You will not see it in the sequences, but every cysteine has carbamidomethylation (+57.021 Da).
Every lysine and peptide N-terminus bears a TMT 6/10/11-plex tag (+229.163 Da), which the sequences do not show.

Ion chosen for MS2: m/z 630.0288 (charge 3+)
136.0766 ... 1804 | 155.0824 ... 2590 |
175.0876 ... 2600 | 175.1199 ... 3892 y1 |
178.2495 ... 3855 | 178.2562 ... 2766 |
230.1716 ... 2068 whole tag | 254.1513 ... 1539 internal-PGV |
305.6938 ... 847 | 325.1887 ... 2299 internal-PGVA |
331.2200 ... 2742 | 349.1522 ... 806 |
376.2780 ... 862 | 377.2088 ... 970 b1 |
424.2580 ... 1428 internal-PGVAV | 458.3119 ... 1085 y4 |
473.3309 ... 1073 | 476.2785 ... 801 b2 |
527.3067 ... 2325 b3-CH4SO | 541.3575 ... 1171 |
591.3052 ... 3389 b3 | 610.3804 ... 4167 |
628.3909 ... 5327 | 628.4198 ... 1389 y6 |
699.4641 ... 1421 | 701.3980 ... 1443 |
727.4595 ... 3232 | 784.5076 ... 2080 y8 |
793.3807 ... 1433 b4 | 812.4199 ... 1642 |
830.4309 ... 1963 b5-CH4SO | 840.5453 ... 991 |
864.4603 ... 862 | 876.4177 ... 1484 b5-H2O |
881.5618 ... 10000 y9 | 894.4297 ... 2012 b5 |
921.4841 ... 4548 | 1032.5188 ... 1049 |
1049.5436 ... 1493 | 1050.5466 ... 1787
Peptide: M[Oxidation]VDW[Oxidation]TIPGVAVILGR (prob. 90%)
Calculated mass: 1887.0491 Da; Precursor error: +8.2 ppm; Cleavages seen: 10 of 14; Protein: CO-methylating acetyl-CoA synthase (Dhaf_2797, B8FXA2); Neutral mass: 1887.065 Da; Stretches of unproven order: G8-V9, A10-V11, I12-G14

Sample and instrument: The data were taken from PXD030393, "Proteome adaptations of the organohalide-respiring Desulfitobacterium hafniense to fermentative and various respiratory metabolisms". Species: Desulfitobacterium hafniense DCB-2. The digest was prepared with trypsin. Note that the data were acquired on Orbitrap Fusion Lumos with HCD fragmentation.